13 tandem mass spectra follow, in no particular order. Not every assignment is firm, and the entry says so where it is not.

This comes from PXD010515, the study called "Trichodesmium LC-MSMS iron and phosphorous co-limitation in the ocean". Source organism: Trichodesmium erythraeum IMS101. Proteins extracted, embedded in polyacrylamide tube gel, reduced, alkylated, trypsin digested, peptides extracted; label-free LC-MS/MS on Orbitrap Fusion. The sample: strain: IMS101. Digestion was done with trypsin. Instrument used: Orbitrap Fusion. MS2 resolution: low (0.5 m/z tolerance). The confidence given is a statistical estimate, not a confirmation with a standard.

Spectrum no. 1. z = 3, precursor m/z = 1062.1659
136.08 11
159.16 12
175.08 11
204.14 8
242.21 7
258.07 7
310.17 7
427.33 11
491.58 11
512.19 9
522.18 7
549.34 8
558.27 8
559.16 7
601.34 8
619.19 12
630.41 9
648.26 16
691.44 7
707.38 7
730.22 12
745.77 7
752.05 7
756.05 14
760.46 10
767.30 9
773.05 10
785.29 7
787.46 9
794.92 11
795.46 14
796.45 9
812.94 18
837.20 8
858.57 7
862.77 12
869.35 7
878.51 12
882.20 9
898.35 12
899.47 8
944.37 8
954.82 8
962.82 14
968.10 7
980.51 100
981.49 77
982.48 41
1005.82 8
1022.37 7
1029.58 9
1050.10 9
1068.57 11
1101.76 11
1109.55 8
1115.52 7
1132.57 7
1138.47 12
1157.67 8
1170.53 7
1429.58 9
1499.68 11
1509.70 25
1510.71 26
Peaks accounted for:
175.08	y1 +R
858.57	y8
1115.52	y11 +SGI
558.27	y11^2
1510.71	y16
756.05	y16^2
862.77	y18^2 +VD
1109.55	y23^2
619.19	b6
310.17	b6^2
427.33	b8^2 +FS
1157.67	y24-H2O^2
1170.53	b11-NH3
136.08	immonium Y
Shortlist: {"NDNMSGFSNYGATTVDLGAPGSGILSTVPGER": "possible"}

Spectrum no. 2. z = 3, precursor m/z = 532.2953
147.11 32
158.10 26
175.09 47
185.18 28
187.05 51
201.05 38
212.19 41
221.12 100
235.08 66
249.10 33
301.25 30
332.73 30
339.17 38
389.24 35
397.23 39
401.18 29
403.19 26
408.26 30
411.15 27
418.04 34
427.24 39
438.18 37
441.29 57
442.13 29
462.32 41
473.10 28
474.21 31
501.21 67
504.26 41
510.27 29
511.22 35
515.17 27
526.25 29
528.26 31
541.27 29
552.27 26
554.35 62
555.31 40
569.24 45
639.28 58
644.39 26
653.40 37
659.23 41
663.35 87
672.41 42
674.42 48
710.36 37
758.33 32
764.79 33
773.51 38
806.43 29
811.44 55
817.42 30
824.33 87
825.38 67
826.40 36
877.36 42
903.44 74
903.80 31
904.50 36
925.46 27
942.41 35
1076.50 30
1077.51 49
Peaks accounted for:
147.11	y1 +K
301.25	y3 +PG
552.27	y5 +HN
639.28	y6 +S
710.36	y7 +A
811.44	y8 +T
942.41	y9 +M
441.29	b5
221.12	b5^2
554.35	b6 +I
653.40	b7 +V
925.46	y9-NH3
Shortlist: {"KALGAIVMTASHNPGK": "confident"}
PTMs: none | Bond coverage: 9 of 15 | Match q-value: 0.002 | Taxon: Trichodesmium erythraeum

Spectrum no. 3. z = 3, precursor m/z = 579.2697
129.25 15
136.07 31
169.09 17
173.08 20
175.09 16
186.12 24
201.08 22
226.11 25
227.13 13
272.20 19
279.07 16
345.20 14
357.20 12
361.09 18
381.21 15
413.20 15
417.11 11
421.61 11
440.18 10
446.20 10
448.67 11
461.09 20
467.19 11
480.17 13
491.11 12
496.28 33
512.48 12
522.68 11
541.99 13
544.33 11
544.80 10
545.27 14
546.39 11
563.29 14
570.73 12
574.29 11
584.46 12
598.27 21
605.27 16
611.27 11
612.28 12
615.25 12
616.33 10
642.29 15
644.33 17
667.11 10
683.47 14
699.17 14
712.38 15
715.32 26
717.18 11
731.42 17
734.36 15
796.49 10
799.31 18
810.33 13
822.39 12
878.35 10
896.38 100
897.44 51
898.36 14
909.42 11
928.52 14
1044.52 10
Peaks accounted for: no assignments
Shortlist: no reliable match

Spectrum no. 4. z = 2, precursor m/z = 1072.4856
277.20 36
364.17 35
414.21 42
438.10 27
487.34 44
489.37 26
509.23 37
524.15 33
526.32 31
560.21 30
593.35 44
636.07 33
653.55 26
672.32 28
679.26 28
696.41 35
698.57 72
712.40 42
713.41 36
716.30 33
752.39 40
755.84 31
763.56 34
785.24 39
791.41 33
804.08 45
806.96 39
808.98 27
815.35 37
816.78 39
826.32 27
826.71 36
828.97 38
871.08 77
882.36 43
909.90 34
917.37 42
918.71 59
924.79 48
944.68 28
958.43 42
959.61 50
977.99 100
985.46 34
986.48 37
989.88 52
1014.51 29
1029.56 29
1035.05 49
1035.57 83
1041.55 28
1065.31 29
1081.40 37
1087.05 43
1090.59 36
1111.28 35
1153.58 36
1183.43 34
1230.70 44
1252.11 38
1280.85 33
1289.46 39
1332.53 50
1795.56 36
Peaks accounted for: no assignments
Shortlist: no reliable match

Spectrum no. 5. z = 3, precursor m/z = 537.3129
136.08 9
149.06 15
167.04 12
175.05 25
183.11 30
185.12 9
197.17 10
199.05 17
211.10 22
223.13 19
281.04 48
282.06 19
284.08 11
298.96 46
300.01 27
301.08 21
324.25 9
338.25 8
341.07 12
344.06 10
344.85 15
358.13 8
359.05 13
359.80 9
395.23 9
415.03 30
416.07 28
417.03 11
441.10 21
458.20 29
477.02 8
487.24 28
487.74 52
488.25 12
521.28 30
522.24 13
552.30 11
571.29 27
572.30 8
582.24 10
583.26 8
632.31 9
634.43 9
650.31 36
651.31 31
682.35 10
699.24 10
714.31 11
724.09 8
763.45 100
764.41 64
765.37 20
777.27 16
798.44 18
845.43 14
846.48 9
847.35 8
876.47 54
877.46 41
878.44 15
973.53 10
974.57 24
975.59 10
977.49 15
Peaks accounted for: no assignments
Shortlist: unknown

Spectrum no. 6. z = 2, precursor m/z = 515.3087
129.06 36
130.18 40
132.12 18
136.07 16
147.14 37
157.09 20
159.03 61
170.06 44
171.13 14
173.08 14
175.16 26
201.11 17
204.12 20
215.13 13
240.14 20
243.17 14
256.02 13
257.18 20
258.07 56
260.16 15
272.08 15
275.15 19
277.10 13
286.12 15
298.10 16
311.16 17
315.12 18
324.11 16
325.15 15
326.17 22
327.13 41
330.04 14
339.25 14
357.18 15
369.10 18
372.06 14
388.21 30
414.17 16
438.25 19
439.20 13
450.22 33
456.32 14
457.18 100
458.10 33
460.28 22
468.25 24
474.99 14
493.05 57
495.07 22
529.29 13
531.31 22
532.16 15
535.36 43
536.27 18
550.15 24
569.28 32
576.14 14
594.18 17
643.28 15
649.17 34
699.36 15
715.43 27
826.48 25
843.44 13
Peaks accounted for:
147.14	y1 +K
260.16	y2 +I
460.28	y4 +TV
531.31	y5 +A
715.43	y7 +AI
843.44	y8 +Q
315.12	b2 +WQ
129.06	y1-H2O
243.17	y2-NH3
826.48	y8-NH3
298.10	b2-NH3
369.10	b3-NH3
Shortlist: {"WQAIATVIK": "probable"}
PTMs: none | Bond coverage: 6 of 8 | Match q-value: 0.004 | Taxon: Trichodesmium erythraeum

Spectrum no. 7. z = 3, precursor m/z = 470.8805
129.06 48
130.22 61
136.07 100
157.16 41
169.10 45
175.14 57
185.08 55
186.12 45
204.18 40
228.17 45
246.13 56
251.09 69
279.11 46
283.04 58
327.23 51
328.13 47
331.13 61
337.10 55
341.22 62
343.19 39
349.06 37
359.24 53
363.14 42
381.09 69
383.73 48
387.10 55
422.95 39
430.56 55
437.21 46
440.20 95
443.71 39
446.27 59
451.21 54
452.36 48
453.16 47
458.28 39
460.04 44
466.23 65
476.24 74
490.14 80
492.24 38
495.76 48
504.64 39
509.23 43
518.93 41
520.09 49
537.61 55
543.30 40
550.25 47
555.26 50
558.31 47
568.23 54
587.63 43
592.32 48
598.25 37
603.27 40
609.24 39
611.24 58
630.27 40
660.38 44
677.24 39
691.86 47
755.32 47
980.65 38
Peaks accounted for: no assignments
Shortlist: none found

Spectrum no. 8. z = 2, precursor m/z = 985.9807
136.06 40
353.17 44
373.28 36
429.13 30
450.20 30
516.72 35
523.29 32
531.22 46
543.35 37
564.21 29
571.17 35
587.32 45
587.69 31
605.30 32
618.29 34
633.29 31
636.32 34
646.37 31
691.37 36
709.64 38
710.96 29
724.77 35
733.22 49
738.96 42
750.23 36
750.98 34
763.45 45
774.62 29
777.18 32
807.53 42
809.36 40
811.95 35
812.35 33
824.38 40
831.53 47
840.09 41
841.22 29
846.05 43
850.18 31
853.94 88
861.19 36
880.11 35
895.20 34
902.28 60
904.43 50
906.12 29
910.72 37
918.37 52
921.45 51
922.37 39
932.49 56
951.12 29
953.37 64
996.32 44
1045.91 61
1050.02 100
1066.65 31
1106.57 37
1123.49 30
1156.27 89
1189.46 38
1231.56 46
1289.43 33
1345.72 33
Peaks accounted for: no assignments
Shortlist: unknown

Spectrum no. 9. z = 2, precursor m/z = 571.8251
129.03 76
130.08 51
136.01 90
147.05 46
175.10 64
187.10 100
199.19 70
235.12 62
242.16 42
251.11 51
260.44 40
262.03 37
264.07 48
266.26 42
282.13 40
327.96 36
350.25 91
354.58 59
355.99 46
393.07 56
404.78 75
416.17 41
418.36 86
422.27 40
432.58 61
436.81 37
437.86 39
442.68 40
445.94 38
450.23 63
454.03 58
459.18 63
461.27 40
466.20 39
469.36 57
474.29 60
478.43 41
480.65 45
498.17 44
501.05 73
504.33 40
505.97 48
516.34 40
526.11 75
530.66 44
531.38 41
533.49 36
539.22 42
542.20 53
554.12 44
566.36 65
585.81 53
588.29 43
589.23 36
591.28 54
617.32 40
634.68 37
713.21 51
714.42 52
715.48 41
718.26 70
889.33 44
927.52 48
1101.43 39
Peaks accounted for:
175.10	y1 +R
474.29	y3 +LW
927.52	y7
129.03	b2 +AG
Shortlist: {"AGSIRSPLWR": "unlikely"}

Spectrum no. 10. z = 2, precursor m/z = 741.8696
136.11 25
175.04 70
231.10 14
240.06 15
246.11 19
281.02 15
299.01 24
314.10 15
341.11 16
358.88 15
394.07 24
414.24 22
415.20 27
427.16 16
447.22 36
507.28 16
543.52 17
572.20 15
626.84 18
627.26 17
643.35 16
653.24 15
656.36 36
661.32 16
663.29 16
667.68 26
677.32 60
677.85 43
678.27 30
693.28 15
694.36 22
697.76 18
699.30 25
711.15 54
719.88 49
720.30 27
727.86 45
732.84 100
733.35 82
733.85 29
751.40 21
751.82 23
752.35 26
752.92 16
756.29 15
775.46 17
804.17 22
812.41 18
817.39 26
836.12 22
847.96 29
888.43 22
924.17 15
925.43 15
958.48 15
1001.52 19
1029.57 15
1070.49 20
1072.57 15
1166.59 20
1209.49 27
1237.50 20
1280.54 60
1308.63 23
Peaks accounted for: no assignments
Shortlist: no peptide assigned

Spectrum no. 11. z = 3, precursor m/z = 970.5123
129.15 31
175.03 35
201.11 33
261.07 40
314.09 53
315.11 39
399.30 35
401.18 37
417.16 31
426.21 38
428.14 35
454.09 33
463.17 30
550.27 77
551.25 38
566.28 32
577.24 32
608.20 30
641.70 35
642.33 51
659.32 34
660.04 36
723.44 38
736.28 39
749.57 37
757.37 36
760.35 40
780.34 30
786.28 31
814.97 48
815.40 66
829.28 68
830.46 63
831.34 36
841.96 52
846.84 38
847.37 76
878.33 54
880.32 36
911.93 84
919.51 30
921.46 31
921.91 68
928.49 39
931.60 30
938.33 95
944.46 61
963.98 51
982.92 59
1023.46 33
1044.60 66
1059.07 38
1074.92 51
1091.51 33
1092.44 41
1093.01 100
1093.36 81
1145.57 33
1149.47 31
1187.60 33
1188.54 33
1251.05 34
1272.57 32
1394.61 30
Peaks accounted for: no assignments
Shortlist: unassigned

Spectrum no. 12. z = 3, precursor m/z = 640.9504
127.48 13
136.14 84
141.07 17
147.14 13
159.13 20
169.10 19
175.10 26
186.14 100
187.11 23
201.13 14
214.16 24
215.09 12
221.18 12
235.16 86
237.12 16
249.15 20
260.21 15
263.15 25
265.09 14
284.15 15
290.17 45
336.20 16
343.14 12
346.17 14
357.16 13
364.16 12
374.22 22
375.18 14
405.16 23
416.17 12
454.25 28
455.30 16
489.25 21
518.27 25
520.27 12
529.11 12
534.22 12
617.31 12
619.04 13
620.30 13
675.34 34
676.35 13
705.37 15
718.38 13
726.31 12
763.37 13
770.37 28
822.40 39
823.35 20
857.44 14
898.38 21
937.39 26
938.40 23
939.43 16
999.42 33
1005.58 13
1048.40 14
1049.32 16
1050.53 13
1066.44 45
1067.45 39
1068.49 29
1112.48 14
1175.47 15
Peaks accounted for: no assignments
Shortlist: unidentified

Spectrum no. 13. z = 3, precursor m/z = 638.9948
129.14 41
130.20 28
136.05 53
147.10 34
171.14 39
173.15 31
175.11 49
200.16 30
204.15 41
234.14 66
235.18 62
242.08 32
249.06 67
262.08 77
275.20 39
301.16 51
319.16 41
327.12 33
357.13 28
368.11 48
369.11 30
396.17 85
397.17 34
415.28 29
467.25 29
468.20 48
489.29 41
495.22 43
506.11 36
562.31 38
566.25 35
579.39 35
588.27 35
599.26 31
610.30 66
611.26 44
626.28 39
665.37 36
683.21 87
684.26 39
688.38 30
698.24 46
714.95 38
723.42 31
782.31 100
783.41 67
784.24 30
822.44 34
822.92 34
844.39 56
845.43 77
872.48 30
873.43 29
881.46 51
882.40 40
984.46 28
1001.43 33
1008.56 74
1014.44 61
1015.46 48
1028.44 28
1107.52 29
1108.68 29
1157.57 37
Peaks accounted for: no assignments
Shortlist: unidentified